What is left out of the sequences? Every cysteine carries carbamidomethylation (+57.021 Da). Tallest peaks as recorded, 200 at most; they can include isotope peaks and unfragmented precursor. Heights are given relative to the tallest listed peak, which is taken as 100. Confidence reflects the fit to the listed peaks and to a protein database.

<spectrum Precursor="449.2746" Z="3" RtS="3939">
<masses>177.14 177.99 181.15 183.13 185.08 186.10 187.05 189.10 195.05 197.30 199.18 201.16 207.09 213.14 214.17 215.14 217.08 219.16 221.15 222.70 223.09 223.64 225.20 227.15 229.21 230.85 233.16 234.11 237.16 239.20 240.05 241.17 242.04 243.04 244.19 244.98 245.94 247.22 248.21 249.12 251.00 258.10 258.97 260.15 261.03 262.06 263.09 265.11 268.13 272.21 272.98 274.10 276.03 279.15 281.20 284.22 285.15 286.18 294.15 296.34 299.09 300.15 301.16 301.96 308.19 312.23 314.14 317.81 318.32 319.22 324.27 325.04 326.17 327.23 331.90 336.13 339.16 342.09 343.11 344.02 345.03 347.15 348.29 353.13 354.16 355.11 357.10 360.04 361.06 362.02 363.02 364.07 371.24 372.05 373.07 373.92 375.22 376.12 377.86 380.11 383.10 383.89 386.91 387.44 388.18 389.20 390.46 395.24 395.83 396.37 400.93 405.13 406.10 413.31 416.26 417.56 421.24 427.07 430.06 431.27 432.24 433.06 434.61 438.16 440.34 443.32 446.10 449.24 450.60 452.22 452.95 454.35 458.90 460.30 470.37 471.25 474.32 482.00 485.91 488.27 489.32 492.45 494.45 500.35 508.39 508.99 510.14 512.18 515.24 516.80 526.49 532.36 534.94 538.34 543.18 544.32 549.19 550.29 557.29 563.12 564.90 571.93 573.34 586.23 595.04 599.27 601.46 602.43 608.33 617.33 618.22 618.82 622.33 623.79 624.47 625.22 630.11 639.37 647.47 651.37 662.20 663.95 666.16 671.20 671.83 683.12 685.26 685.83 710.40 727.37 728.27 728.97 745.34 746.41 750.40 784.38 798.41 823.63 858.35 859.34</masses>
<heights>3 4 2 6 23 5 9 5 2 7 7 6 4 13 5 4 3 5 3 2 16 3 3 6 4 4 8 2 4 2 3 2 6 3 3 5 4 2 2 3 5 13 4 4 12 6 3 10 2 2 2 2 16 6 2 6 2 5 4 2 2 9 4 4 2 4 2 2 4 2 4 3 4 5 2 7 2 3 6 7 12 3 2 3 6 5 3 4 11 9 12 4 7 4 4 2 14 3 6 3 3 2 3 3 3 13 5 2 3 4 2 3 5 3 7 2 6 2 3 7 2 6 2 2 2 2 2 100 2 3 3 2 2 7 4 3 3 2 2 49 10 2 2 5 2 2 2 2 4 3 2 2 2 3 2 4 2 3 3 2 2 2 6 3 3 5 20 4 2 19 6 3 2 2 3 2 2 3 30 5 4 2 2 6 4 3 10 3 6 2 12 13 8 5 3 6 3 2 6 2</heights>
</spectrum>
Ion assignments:
m/z 375.22: y3
m/z 617.33: y5
m/z 745.34: y6
m/z 389.20: b3
m/z 601.46: b5
m/z 371.24: b3-H2O
m/z 258.10: b2-H2O or y2-H2O
m/z 276.03: y2 or b2
m/z 488.27: y4 or b4
m/z 376.12: y3 M+1
m/z 602.43: b5 M+1
m/z 618.22: y5 M+1
Candidates, best first:
1. KFIVLQELVEK [0.99]
Molecular formula: C64H108N14O17; Theoretical neutral mass: 1344.8017 Da; Bond coverage: 4 of 10; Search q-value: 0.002; Source protein: U3 small nucleolar RNA-associated protein 15 homolog (Utp15, Q8C7V3); Organism: Mus musculus; Observed mass: 1344.802 Da; Stretches of unproven order: K1-I3, V4-L5, E7-L8, V9-K11

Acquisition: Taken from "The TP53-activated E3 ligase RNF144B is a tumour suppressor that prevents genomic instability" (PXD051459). Biological source: Mus musculus. Sample details: material: oncogene-expressing (E1A, HRas G12V) mouse embryonic fibroblasts; genotype: Rnf144b knockdown (shRNA); medium: DMEM with 10% FBS. Protease: trypsin. Which instrument and fragmentation? Orbitrap Eclipse and HCD. Fragment tolerance: 0.5 m/z.